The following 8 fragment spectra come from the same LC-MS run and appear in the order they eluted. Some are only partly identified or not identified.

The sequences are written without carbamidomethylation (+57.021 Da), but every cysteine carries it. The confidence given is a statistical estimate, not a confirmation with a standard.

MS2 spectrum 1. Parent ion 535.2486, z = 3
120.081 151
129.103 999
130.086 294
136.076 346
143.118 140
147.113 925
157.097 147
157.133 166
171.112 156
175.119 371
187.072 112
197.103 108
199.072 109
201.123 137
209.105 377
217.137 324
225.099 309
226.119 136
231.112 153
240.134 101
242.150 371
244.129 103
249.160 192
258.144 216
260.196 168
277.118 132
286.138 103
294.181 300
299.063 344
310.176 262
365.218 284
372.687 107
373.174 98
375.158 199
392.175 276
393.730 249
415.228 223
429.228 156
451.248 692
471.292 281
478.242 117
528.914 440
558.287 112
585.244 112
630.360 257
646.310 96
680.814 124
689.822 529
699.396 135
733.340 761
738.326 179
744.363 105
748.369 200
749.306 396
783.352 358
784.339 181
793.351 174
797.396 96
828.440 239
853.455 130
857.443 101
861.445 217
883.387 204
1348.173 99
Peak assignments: [(175.119, "y(1) +R"), (630.360, "y(6)"), (393.730, "y(7)^2 +R"), (451.248, "y(8)^2 +D"), (646.310, "y(12)^2"), (689.822, "y(13)^2 +S"), (733.340, "y(14)^2 +S"), (225.099, "b(2) +HS"), (680.814, "y(13)-18^2"), (197.103, "a(2)"), (528.914, "p-18^3")]
Top hit: HSSGSMDDRPSISAR selected as M+1
Confidence: confident
Mods: none | Bonds covered: 7 of 14 | Observed mass: 1602.724 Da (M+1 peak)

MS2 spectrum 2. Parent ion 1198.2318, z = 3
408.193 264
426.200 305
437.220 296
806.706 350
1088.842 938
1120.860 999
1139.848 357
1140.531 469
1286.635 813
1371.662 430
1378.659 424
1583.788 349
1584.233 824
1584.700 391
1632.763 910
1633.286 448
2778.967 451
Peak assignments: [(1378.659, "y(14)"), (1584.233, "y(35)^2"), (1632.763, "y(36)^2 +P"), (426.200, "b(5)"), (408.193, "b(5)-18")]
Top hit: SSGPPPPSGSSGSEAAAGAAAPASQHPATGTGAVQ(+0.98)TEAM(+15.99)K
Confidence: possible
Observed mass: 3591.674 Da

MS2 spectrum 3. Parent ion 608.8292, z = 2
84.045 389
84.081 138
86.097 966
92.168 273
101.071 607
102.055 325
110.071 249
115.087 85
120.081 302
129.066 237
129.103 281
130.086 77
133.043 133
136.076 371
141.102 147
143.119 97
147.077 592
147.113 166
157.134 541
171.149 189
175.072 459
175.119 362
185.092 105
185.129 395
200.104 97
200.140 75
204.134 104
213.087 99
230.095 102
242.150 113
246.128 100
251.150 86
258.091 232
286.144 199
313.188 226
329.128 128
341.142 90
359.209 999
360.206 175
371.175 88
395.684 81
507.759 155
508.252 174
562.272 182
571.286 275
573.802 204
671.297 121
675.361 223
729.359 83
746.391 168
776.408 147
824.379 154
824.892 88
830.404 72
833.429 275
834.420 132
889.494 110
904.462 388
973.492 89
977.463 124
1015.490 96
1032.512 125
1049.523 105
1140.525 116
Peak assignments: [(175.119, "y(1) +R"), (562.272, "y(4) +NAW(+15.99)"), (675.361, "y(5) +L"), (746.391, "y(6) +A"), (833.429, "y(7) +S"), (904.462, "y(8) +A"), (1032.512, "y(9) +Q"), (185.129, "b(2) +AL"), (313.188, "b(3) +Q"), (729.359, "y(6)-17"), (1015.490, "y(9)-17"), (507.759, "y(9)-18^2"), (508.252, "y(9)-17^2"), (157.134, "a(2)"), (84.045, "Q-17 immonium"), (86.097, "L/I immonium"), (101.071, "Q immonium")]
Top hit: ALQASALNAW(+15.99)R
Confidence: likely
Observed mass: 1215.644 Da

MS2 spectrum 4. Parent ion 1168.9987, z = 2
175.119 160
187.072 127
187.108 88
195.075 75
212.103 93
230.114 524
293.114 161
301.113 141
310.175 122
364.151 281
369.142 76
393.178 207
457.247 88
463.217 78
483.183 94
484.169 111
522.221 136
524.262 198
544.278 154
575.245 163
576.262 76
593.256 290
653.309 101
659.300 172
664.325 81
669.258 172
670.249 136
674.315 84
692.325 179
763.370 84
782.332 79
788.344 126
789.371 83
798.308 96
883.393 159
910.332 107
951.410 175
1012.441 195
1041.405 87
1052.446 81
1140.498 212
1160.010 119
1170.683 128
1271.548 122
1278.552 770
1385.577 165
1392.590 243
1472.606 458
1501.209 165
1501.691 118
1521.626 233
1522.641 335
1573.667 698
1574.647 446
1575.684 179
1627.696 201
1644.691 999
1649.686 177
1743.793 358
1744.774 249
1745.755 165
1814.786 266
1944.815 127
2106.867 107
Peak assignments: [(175.119, "y(1) +R"), (524.262, "y(3) +WY"), (653.309, "y(4) +E"), (782.332, "y(5) +E"), (883.393, "y(6) +T"), (1012.441, "y(7) +E"), (1140.498, "y(8) +Q"), (1271.548, "y(9) +M"), (1385.577, "y(10) +N"), (1472.606, "y(11) +S"), (1573.667, "y(12) +T"), (1644.691, "y(13) +A"), (1743.793, "y(14) +V"), (1814.786, "y(15) +A"), (2106.867, "y(17) +YE"), (230.114, "b(2) +TQ"), (393.178, "b(3) +Y"), (522.221, "b(4) +E"), (593.256, "b(5) +A"), (692.325, "b(6) +V"), (763.370, "b(7) +A"), (1627.696, "y(13)-17"), (212.103, "b(2)-18"), (575.245, "b(5)-18"), (674.315, "b(6)-18"), (1160.010, "p-17^2"), (293.114, "internal YE"), (364.151, "internal YEA"), (463.217, "internal YEAV")]
Top hit: TQYEAVATSNMQETEEWYR selected as M+1
Confidence: probable
Mods: none | Bonds covered: 16 of 18 | Observed mass: 2335.983 Da (M+1 peak)

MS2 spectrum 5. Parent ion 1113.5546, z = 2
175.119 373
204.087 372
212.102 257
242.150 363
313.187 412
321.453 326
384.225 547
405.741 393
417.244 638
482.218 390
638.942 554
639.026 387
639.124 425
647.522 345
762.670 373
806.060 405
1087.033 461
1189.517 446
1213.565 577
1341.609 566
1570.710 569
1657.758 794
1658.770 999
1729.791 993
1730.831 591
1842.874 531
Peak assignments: [(175.119, "y(1) +R"), (417.244, "y(3) +EL"), (1213.565, "y(9)"), (1729.791, "y(14)"), (1842.874, "y(15) +L"), (242.150, "b(2) +LQ"), (313.187, "b(3) +A"), (384.225, "b(4) +A")]
Top hit: LQAALASTQ(+0.98)QFQQMFDELR
Confidence: likely
Also possible: LQAALASTQQ(+0.98)FQQMFDELR, unlikely; LQAALASTQQFQQMFDELR selected as M+1, unlikely
Observed mass: 2225.095 Da

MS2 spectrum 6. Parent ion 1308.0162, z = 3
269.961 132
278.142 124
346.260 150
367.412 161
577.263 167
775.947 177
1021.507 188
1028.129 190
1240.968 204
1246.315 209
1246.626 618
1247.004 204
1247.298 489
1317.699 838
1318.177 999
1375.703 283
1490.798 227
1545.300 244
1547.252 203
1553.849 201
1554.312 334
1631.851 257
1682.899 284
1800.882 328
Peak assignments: [(1800.882, "y(14)"), (1021.507, "y(17)^2 +GLA"), (1318.177, "y(23)^2"), (1375.703, "y(24)^2 +D"), (1554.312, "y(27)^2 +QTQ"), (1246.626, "y(33)^3"), (1545.300, "y(27)-18^2")]
Top hit: ALPEFTGVQTQDPNAVVIGLAPEHFHYQLLN(+0.98)QAFR
Confidence: unlikely
Also possible: ALPEFTGVQTQDPNAVVIGLAPEHFHYQLLNQ(+0.98)AFR, unlikely; ALPEFTGVQTQDPNAVVIGLAPEHFHYQ(+0.98)LLNQAFR, unlikely; ALPEFTGVQTQDPNAVVIGLAPEHFHYQLLNQAFR selected as M+1, unlikely
Observed mass: 3921.027 Da

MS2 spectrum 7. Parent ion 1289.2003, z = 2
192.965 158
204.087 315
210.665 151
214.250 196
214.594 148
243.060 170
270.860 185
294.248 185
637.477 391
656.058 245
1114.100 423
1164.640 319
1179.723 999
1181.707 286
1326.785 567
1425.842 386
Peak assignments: [(1179.723, "y(13)"), (1326.785, "y(14) +F"), (1425.842, "y(15) +V"), (1114.100, "y(23)^2"), (1164.640, "y(24)^2 +T")]
Top hit: TFTPGQGNNAYVFPGVALGVIAGGIR selected as M+1
Confidence: possible
Observed mass: 2576.386 Da (M+1 peak)

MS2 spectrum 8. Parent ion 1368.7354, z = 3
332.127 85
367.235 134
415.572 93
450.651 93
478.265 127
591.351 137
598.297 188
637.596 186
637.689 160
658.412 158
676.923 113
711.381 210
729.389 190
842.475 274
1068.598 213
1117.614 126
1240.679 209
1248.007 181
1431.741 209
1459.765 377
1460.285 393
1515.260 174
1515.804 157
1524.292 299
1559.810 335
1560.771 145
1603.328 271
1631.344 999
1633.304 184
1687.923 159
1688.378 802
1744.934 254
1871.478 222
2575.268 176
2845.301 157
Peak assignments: [(658.412, "y(6)"), (1117.614, "y(21)^2"), (1459.765, "y(28)^2"), (1524.292, "y(29)^2 +Q(+0.98)"), (1559.810, "y(30)^2 +A"), (1603.328, "y(31)^2 +S"), (1688.378, "y(33)^2 +IG"), (1744.934, "y(34)^2 +L"), (1871.478, "y(37)^2 +GPV"), (729.389, "b(7)"), (842.475, "b(8) +I"), (598.297, "b(6)-18"), (711.381, "b(7)-18"), (367.235, "internal GPVL")]
Top hit: SFQGPVLIGSAQ(+0.98)GGVNIEDVAAENPEAIVKEPIDIVEGIK
Confidence: possible
Also possible: SFQGPVLIGSAQGGVN(+0.98)IEDVAAENPEAIVKEPIDIVEGIK, unlikely
Too few site-determining ions to place the modification firmly.
Observed mass: 4103.184 Da

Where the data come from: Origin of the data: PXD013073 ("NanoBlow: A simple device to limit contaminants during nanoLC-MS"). Organism(s): Mus musculus. Sample conditions: material: brain tryptic digest; dose: 100 ng peptide injected. The protease used was trypsin. MS instrument: Q Exactive | fragmentation: HCD.